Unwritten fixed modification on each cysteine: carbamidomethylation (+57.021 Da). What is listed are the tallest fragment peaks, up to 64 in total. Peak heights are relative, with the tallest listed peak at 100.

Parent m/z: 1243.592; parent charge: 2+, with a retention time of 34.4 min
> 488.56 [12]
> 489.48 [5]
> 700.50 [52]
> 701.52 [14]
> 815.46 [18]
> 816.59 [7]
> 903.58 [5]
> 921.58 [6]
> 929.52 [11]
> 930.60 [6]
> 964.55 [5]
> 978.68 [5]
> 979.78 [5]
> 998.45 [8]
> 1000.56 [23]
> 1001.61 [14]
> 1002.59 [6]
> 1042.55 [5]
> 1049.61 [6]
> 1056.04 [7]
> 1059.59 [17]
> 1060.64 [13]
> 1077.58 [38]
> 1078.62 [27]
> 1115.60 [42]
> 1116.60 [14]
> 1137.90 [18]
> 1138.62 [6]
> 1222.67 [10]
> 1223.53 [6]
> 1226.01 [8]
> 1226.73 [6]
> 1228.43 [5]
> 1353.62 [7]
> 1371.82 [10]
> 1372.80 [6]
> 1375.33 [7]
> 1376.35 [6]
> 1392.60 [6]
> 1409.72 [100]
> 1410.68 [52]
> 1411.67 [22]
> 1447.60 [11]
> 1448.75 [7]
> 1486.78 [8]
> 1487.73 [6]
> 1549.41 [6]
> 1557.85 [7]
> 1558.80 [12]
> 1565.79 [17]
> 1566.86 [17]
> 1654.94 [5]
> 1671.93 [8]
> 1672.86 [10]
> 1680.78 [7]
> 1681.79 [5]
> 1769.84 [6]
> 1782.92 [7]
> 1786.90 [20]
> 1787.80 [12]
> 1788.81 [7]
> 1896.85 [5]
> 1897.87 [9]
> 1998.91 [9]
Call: LVYLTDTDGVYMDANDPDSIIR
Estimated confidence: secure, 99%
Next best: n/a
PTMs: none
Formula: C108H168N26O39S
Monoisotopic mass: 2485.1683 Da
Bond coverage: 13 of 21
Species: Eubacterium limosum
Observed mass: 2485.169 Da
Explained peaks: y4 (488.56) | y6 (700.50) | y7 (815.46) | y8 (929.52) | y9 (1000.56) | y10 (1115.60) | y12 (1409.72) | y14 (1565.79) | y15 (1680.78) | y17 (1896.85) | y19²⁺ (1056.04) | y20²⁺ (1137.90) | b8 (921.58) | b9 (978.68) | b10 (1077.58) | b12 (1371.82) | b13 (1486.78) | b14 (1557.85) | b15 (1671.93) | b16 (1786.90) | b18 (1998.91) | y12-NH3 (1392.60) | b8-H2O (903.58) | b10-H2O (1059.59) | b11-H2O (1222.67) | b12-H2O (1353.62) | b15-NH3 (1654.94) | b16-NH3 (1769.84) | a10 (1049.61) | y6 iso1 (701.52) | y7 iso1 (816.59) | y8 iso1 (930.60) | y9 iso1 (1001.61) | b10-H2O iso1 (1060.64) | b10 iso1 (1078.62) | y10 iso1 (1116.60) | b11-H2O iso1 (1223.53) | b12 iso1 (1372.80) | y12 iso1 (1410.68) | b13 iso1 (1487.73) | y14 iso1 (1566.86) | b15 iso1 (1672.86) | y15 iso1 (1681.79) | b16 iso1 (1787.80)

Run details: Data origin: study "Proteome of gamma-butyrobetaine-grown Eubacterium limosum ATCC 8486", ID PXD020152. The biological material was derived from Eubacterium limosum. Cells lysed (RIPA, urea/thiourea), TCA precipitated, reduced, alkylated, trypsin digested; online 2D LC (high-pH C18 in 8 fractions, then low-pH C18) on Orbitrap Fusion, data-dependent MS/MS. Conditions of this sample: strain: ATCC 8486; genome: CP019962.1; material: cells; treatment: gamma-butyrobetaine as growth substrate; dose: 50 mM; medium: defined anaerobic low salt medium. Digestion was done with trypsin. The data come from Orbitrap Fusion. Fragment m/z values are accurate only to about 0.5.